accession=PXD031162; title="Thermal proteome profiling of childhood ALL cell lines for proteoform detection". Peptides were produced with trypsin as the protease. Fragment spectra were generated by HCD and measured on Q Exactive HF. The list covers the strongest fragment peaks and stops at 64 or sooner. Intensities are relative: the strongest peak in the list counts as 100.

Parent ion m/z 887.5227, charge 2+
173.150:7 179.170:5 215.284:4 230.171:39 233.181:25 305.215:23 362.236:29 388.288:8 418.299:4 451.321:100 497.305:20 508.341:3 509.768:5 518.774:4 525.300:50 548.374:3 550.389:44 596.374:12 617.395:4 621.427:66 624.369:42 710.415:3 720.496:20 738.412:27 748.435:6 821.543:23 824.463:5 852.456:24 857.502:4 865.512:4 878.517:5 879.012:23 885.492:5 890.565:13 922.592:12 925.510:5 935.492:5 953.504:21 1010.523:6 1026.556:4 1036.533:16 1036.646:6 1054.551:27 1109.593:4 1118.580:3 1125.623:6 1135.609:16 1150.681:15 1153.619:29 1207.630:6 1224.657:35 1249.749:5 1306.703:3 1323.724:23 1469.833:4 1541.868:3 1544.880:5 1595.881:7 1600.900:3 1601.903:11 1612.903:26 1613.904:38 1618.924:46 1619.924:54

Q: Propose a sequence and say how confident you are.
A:
#1 [TMTpro]-GYVNNTTVAVK[TMTpro]	near certain, 99%

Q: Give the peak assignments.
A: 305.215 = intact tag; 362.236 = b(1); 451.321 = y(1); 497.305 = a(2); 525.300 = b(2); 550.389 = y(2); 596.374 = a(3); 621.427 = y(3); 624.369 = b(3); 710.415 = a(4); 720.496 = y(4); 738.412 = b(4); 821.543 = y(5); 824.463 = a(5); 852.456 = b(5); 878.517 = precursor-H2O 2+; 879.012 = precursor-NH3 2+; 922.592 = y(6); 925.510 = a(6); 935.492 = b(6)-H2O; 953.504 = b(6); 1026.556 = a(7); 1036.533 = b(7)-H2O; 1054.551 = b(7); 1125.623 = a(8); 1135.609 = b(8)-H2O; 1150.681 = y(8); 1153.619 = b(8); 1207.630 = b(9)-NH3; 1224.657 = b(9); 1249.749 = y(9); 1306.703 = b(10)-NH3; 1323.724 = b(10)

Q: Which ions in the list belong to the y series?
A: y1, y2, y3, y4, y5, y6, y8 and y9.

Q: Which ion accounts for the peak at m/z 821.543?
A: m/z 821.543 is assigned as y(5), that is, the last 5 residues (TVAVK), charge 1+.